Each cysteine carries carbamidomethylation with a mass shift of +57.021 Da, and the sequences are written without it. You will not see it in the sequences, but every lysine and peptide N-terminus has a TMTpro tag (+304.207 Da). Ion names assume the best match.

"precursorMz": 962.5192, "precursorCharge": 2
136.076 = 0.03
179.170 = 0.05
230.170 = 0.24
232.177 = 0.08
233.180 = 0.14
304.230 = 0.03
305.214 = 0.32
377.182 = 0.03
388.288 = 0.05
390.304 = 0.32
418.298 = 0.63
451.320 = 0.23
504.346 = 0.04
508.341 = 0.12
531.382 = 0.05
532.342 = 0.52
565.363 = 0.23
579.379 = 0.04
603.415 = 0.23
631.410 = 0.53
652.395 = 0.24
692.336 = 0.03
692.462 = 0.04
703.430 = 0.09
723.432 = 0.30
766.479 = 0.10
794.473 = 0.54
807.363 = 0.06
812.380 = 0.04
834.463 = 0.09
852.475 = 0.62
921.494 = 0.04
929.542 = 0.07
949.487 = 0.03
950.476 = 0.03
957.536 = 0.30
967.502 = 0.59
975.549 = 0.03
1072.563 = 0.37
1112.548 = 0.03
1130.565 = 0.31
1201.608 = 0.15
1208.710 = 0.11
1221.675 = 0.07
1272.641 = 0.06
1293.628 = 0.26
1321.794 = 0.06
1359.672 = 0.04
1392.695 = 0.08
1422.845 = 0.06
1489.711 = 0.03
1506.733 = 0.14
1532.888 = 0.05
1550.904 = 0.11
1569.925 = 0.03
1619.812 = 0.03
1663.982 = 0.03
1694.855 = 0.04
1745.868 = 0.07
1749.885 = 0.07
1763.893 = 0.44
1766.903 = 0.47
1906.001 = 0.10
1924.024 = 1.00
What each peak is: Y immonium at 136.08 | tag ion at 305.21 | internal-NVY at 377.18 | a1 at 390.30 | b1 at 418.30 | y1 at 451.32 | a2 at 504.35 | y2 at 508.34 | b2 at 532.34 | y3 at 565.36 | a3 at 603.42 | b3 at 631.41 | y4 at 652.40 | y5 at 723.43 | a4 at 766.48 | b4 at 794.47 | y6-H2O at 834.46 | y6 at 852.48 | a5 at 929.54 | y7-H2O at 949.49 | y7-NH3 at 950.48 | b5 at 957.54 | y7 at 967.50 | b6 at 1072.56 | y8-H2O at 1112.55 | y8 at 1130.57 | b7 at 1201.61 | b8 at 1272.64 | y9 at 1293.63 | b9 at 1359.67 | y10 at 1392.70 | y11-NH3 at 1489.71 | y11 at 1506.73 | parent at 1924.02
Proposed peptides:
#1 INVYYN(+0.98)EASGGK (almost certain)
PTMs: deamidation on N6; Elemental formula: C74[13C]14H136N16[15N]4O27; Monoisotopic mass: 1923.0235 Da; Explained intensity: 76%; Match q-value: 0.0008; Precursor neutral mass: 1923.024 Da

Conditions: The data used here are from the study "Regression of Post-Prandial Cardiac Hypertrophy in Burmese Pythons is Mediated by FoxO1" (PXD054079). Species sampled: Python bivittatus. The sample: material: heart ventricle tissue; mixed: pooled feeding timepoints (TMT multiplex). The digestion used trypsin. Measurements were performed with Q Exactive HF-X as the instrument. Note that fragments of known charge are reported as if singly charged.